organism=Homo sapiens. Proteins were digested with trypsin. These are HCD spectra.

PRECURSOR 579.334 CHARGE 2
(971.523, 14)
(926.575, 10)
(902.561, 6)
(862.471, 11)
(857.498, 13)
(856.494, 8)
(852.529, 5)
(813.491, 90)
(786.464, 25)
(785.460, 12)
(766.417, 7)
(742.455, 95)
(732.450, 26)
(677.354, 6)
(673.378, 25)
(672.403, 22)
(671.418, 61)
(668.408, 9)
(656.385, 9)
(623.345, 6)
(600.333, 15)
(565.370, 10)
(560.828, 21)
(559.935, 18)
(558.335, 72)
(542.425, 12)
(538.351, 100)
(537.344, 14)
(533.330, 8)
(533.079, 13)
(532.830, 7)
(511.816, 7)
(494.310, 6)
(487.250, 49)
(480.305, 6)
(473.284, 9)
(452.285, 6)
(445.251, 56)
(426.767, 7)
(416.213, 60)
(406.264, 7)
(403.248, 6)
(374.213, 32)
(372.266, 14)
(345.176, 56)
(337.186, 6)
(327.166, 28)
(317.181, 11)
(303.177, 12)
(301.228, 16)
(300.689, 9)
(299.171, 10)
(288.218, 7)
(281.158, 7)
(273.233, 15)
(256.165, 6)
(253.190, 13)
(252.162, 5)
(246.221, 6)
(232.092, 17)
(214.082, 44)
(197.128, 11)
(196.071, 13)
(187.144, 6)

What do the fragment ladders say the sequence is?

Charge 2+ and m/z 579.334 put the neutral mass of the precursor at 1156.653 Da.

y ions read from the C-terminal end; the starting point is water plus a proton (19.018):
y2 303.177: +284.159 = a gap that fits Q + R (order open)
y3 374.213: +71.036 = A
y4 445.251: +71.038 = A
y5 558.335: +113.084 = L/I
y6 671.418: +113.083 = L/I
y7 742.455: +71.037 = A
y8 813.491: +71.036 = A
y9 926.575: +113.084 = L/I
The whole peptide (MH+) lies 231.09 above the last y ion, matching a gap that fits A + C(+57.02) (order open)

For the b series, read from the N-terminus and start from a proton (1.007):
b2 232.092: +231.085 = a gap that fits A + C(+57.02) (order open)
b3 345.176: +113.084 = L/I
b4 416.213: +71.037 = A
b5 487.250: +71.037 = A
b6 600.333: +113.083 = L/I

These singly charged ions give only part of the sequence: [231.085 Da]LAALLAA[284.159 Da]. L is written for L/I.

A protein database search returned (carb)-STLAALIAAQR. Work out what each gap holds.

Gap 231.085 -> (carb)-ST (231.086)
Gap 284.159 -> QR (284.160)
Calculated mass 1156.656 Da; observed 1156.653 Da.

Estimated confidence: confident, 99%
Fragment matches: 214.082 b2-18 | 232.092 b2 | 256.165 int. LAA | 303.177 y2 | 317.181 a3 | 327.166 b3-18 | 345.176 b3 | 374.213 y3 | 416.213 b4 | 445.251 y4 | 487.250 b5 | 558.335 y5 | 600.333 b6 | 671.418 y6 | 742.455 y7 | 813.491 y8 | 926.575 y9